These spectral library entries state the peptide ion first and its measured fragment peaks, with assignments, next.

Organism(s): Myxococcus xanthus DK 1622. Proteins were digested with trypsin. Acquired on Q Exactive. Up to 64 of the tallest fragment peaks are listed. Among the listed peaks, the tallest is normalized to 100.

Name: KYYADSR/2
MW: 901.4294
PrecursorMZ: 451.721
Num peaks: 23
66.667 34
70.066 4
72.082 14
84.082 100 imm K-NH3
86.097 4
97.227 2
101.072 3
101.108 4 a1
110.072 8
129.094 3
129.103 62
136.076 10 imm Y
158.093 3 y1-NH3
175.119 8 y1
227.013 8
247.145 9
262.151 51 y2
443.210 3 precursor-NH3++
448.216 4 y4
571.286 3
611.281 31 y5
774.344 28 y6
775.337 4
Conf.: 99%

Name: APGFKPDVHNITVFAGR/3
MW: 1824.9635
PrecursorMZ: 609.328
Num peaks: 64
129.102 48
141.102 35 a2
155.081 18 int(PG)
158.092 6 y1-NH3
166.061 7
169.097 22 b2
175.119 15 y1
185.165 10
200.139 8
208.108 7 b3-H2O
213.087 7 int(PD)
220.108 7
226.118 11 b3
237.135 24 int(VH)
245.129 8
252.109 8 int(HN)
274.154 5
276.171 11 int(FK)
286.151 5 y3-NH3
302.150 17 int(PGF)
303.178 6 y3
345.192 21 a4
351.177 8 int(VHN)
373.186 11 b4
425.732 22
430.251 10
433.220 5 y4-NH3
439.729 28
449.214 5 int(PDVH)
450.246 29 y4
461.250 20
475.248 21 b9++
496.751 28
499.266 6 y9-NH3++
501.278 5 b5
507.778 29 y9++
532.269 36 b10++
549.314 32 y5
553.293 11
557.311 20 y10++
563.259 7 int(PDVHN)
579.975 9
585.649 24 y16+++
588.813 7 b11++
603.658 5 precursor-NH3+++
642.325 12 int(PGFKPD)
650.361 100 y6
654.843 5 y12-NH3++
663.351 34 y12++
713.360 21 b7
727.398 17 y13++
753.401 5 b14-H2O++
763.446 49 y7
781.395 7
799.440 7
812.431 12 b8
829.442 15 y15++
859.407 19
860.433 9
877.488 76 y8
1004.505 9
1014.547 11 y9
1325.693 18 y12
1326.713 9
Conf.: 99%